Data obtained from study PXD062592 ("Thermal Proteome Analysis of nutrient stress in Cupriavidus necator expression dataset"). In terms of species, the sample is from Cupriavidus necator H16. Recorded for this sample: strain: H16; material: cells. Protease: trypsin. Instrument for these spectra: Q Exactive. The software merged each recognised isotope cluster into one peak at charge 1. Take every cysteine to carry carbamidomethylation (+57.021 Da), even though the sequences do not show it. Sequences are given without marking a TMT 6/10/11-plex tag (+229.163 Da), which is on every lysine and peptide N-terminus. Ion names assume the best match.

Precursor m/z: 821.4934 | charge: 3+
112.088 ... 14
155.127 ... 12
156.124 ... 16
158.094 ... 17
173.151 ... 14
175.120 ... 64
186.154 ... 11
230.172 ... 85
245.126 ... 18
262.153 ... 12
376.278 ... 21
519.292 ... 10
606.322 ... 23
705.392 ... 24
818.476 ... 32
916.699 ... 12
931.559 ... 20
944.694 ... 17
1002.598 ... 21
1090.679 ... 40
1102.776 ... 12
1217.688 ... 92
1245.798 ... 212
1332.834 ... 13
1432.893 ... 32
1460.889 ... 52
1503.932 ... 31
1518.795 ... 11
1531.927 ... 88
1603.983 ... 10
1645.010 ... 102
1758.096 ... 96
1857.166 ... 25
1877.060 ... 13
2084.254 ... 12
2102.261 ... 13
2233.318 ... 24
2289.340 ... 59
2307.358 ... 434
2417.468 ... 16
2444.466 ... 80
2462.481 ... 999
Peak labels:
* 175.120 = y1 +R
* 262.153 = y2 +S
* 519.292 = y5 +GTV
* 606.322 = y6 +S
* 705.392 = y7 +V
* 818.476 = y8 +L
* 931.559 = y9 +I
* 1002.598 = y10 +A
* 1217.688 = y12 +SQ
* 1518.795 = y14 +WD
* 944.694 = b2 +KK
* 1245.798 = b4 +WD
* 1332.834 = b5 +S
* 1460.889 = b6 +Q
* 1531.927 = b7 +A
* 1645.010 = b8 +I
* 1758.096 = b9 +L
* 1857.166 = b10 +V
* 2102.261 = b13 +SGT
* 158.094 = y1-NH3
* 245.126 = y2-NH3
* 2084.254 = b13-H2O
* 916.699 = a2
* 1102.776 = a3
* 1432.893 = a6
* 1503.932 = a7
* 2462.481 = parent
* 112.088 = Imm-R-NH3
* 230.172 = tag ion
Call: KKWDSQAILVSGTVSR
P(correct): 0.99
Could also be: nothing close
Modified residues: only the fixed ones
Formula: C102[13C]12H191N26[15N]3O30
Precursor mass error: -1.7 ppm
Matched intensity: 74%
Cleavages seen: 12 of 15
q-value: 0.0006
From protein: Hypothetical lipoprotein (H16_B2304, Q0JYT8)
Residues: 71-86
Organism: Cupriavidus necator
Residues the ladder does not order: K1-K2, W3-D4, G12-T13